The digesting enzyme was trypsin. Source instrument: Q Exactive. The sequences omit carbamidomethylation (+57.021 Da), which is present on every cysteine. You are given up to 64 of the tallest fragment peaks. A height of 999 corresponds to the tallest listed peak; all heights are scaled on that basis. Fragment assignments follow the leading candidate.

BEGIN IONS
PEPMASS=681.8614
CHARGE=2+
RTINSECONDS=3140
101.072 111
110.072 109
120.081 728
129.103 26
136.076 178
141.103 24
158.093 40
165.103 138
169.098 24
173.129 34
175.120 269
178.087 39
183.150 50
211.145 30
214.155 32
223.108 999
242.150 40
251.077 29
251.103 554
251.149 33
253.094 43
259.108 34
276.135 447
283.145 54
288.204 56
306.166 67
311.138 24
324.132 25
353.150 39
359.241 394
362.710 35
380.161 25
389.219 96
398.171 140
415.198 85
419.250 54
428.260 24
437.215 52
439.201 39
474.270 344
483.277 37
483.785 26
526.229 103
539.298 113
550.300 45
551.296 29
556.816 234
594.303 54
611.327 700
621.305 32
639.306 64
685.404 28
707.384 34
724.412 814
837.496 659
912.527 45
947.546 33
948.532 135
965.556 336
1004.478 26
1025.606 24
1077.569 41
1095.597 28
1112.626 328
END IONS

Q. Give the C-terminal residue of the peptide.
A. Arginine (R)

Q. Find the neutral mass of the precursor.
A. 1361.708 Da, which is the difference m/z − 1.00728 multiplied by 2.

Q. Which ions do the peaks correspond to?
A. immonium Q at 101.072, immonium H at 110.072, immonium F at 120.081, immonium Y at 136.076, y1-NH3 at 158.093, y1 at 175.120, internal-QL-CO at 214.155, a2 at 223.108, internal-QL at 242.150, b2 at 251.103, internal-LH at 251.149, internal-HD at 253.094, internal-FQ at 276.135, internal-YF-CO at 283.145, y2 at 288.204, y5++ at 306.166, internal-YF at 311.138, internal-HDA at 324.132, y3 at 359.241, y6++ at 362.710, b3-H2O at 380.161, internal-FQL at 389.219, b3 at 398.171, y7++ at 419.250, internal-LHDA at 437.215, internal-YFQ at 439.201, y4 at 474.270, y8++ at 483.277, b4 at 526.229, y9++ at 556.816, y5-NH3 at 594.303, y5 at 611.327, b5-H2O at 621.305, y6-NH3 at 707.384, y6 at 724.412, y7 at 837.496, y8-H2O at 947.546, y8-NH3 at 948.532, y8 at 965.556, b8 at 1004.478, y9-NH3 at 1095.597, y9 at 1112.626

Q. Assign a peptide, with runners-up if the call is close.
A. {"SYFQLLHDALR": 0.99}